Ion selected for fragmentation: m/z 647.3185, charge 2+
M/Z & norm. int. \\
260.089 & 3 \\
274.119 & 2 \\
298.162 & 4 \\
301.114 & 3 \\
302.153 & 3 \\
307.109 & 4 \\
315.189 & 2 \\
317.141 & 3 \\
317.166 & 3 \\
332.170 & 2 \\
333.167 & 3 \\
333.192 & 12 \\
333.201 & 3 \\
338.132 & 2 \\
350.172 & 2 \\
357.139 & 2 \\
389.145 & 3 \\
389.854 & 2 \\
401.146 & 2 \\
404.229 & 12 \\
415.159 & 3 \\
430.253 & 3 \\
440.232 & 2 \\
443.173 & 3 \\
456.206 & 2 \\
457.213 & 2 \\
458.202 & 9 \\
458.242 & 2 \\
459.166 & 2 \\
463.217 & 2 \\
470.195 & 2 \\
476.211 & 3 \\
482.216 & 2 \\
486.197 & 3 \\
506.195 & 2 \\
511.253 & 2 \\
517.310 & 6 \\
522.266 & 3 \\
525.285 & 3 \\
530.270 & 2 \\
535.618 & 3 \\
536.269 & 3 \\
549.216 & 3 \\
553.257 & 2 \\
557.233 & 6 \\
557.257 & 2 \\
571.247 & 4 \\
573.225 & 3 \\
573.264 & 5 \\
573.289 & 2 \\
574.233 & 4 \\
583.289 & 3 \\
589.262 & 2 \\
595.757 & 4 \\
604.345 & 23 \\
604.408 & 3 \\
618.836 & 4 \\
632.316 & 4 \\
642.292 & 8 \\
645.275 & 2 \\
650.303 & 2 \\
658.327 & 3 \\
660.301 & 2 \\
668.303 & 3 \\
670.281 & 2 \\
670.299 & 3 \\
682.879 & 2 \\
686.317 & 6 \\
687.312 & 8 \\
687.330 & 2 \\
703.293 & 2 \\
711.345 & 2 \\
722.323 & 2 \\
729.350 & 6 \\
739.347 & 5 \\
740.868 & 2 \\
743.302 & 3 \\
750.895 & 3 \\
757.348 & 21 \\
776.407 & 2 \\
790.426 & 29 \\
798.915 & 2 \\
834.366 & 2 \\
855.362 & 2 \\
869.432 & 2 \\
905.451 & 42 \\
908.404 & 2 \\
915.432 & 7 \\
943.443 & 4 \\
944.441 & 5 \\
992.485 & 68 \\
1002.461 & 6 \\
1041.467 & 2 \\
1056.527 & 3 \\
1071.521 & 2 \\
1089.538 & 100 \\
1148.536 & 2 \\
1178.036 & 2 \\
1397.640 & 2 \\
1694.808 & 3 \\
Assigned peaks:
274.12	WS internal
302.15	b3
333.19	y2
389.15	SDW internal
404.23	y3
458.24	WSLA internal
486.20	b5-H2O
517.31	y4
536.27	y9-H2O++
604.35	y5
686.32	PSDWSL internal
790.43	y6
905.45	y7
992.49	y8
1071.52	y9-H2O
1089.54	y9
Top candidate: GFPSDWSLAWK
Posterior probability: 99%
Elemental formula: C63H84N14O16
Calculated monoisotopic mass: 1292.6190 Da
Precursor mass error: +2.7 ppm
Intensity explained: 54%
Bonds covered: 8 of 10
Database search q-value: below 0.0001
Measured neutral mass: 1292.622 Da

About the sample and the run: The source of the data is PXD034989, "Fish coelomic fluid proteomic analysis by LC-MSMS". The proteins underwent trypsin digestion. The peptides were measured on timsTOF Pro.